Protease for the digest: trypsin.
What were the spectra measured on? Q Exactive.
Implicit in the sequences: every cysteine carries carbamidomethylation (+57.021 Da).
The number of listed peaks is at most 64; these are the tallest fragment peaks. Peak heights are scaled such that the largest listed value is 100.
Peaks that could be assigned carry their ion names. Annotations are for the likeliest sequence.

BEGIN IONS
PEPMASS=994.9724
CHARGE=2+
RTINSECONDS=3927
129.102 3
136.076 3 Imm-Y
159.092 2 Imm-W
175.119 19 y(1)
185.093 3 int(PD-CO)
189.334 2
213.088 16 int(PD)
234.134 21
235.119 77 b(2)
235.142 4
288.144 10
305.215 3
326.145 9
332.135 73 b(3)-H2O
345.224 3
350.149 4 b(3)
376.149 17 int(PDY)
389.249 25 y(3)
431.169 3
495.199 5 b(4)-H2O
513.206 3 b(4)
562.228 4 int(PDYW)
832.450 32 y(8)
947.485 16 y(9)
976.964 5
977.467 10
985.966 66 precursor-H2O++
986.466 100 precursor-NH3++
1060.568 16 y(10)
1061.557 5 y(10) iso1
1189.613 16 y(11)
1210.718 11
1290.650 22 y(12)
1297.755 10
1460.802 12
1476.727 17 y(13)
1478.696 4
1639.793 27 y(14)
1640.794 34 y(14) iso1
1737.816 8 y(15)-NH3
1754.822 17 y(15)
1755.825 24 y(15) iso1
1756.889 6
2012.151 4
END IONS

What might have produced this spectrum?
HPDYWTEIDSAAVDTIR [0.99]

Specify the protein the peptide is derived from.
Transketolase (tkt, P9WG25), residues 15 to 31.